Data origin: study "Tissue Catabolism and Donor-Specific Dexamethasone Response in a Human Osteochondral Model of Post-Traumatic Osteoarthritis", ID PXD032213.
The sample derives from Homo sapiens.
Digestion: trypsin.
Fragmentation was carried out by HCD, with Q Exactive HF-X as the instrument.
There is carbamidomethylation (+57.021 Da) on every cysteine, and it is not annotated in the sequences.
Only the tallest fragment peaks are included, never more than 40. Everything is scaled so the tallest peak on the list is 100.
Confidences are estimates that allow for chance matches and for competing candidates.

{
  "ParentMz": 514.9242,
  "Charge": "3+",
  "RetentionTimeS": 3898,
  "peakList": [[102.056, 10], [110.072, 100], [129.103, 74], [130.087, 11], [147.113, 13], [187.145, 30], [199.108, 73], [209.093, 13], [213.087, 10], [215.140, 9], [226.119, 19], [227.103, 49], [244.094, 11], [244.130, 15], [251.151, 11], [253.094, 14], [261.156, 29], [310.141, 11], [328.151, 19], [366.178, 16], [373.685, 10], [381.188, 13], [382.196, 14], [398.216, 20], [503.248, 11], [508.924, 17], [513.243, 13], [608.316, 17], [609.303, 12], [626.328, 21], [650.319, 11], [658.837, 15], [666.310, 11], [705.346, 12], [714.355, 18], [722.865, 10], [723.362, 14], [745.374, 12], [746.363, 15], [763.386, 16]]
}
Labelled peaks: 147.113 is y1; 503.248 is y9 2+; 608.316 is y11 2+; 658.837 is y12 2+; 227.103 is b2; 328.151 is b3; 129.103 is y1-H2O; 130.087 is y1-NH3; 650.319 is y12-NH3 2+; 209.093 is b2-H2O; 310.141 is b3-H2O; 102.056 is a1; 199.108 is a2; 508.924 is precursor-H2O 3+
Proposed peptides:
- EPTLN[Ammonia-loss]KVLDACDGK (confidence 0.35)